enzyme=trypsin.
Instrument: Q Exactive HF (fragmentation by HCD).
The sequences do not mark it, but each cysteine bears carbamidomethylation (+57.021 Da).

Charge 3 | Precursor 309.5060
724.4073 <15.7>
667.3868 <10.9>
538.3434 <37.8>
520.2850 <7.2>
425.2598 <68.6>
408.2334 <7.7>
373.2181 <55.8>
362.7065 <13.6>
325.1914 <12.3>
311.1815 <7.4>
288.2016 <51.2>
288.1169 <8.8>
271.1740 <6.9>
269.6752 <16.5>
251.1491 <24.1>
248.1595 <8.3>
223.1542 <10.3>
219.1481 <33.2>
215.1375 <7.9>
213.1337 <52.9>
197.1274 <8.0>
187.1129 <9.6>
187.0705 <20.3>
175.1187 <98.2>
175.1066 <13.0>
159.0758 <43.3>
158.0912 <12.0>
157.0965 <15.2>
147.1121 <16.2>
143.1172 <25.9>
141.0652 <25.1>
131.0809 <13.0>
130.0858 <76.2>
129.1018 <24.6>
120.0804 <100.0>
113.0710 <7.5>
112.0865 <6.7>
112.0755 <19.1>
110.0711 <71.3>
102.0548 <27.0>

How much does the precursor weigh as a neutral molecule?
925.496 Da, from (m/z − 1.00728) × 3.

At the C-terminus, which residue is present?
R = arginine.

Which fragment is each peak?
175.1187 → y1
288.2016 → y2
425.2598 → y3
213.1337 → y3++
538.3434 → y4
269.6752 → y4++
667.3868 → y5
724.4073 → y6
362.7065 → y6++
158.0912 → y1-NH3
271.1740 → y2-NH3
408.2334 → y3-NH3
325.1914 → y5-H2O++
175.1066 → a2
131.0809 → internal TG-CO
141.0652 → internal TG-H2O
159.0758 → internal TG
187.0705 → internal GE
223.1542 → internal IH-CO
251.1491 → internal IH
288.1169 → internal TGE
102.0548 → imm(E)
110.0711 → imm(H)
112.0865 → imm(R-NH3)

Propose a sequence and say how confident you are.
TTGEIHLR, probability 0.99

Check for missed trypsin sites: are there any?
Count: 0.

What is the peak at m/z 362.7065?
Identity of m/z 362.7065: y6++ - the last 6 residues (GEIHLR), charge 2+.